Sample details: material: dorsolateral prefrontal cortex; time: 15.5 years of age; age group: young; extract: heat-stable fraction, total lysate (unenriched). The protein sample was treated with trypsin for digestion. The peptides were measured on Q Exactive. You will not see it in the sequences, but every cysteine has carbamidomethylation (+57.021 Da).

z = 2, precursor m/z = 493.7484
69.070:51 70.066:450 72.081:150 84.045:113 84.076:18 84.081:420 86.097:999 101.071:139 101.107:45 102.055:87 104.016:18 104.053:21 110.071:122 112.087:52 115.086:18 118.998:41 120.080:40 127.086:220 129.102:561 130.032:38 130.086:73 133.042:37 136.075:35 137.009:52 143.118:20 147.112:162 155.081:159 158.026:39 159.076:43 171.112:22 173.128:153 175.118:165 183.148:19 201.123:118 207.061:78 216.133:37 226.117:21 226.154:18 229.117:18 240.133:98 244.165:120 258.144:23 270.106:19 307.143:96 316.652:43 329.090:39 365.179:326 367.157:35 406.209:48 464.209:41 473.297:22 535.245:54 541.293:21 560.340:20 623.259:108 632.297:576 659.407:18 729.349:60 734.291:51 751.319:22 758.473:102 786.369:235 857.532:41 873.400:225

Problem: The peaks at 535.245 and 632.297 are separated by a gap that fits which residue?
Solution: Observed difference: 97.052. Matching residue: proline (P). Residue mass: 97.053.

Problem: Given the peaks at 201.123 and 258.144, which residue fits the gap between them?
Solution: The gap equals 57.021 and corresponds to glycine (G), which has a residue mass of 57.021.

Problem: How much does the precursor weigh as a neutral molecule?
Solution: Using (m/z − 1.00728) × 2, the mass is 985.482 Da.

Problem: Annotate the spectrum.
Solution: 70.066 (Imm-P) | 86.097 (Imm-L/I) | 112.087 (Imm-R-NH3) | 127.086 (int. GP-CO) | 155.081 (int. GP) | 159.076 (int. AS) | 173.128 (a2) | 175.118 (y1) | 201.123 (b2) | 240.133 (b3-H2O) | 258.144 (b3) | 316.652 (y6^2) | 365.179 (y7^2) | 464.209 (y4) | 535.245 (y5) | 632.297 (y6) | 729.349 (y7) | 786.369 (y8) | 873.400 (y9)

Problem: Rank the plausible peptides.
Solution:
  ISGPPASSDR - 0.99

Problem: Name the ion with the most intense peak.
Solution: m/z 86.097 is Imm-L/I: the immonium ion of leucine or isoleucine.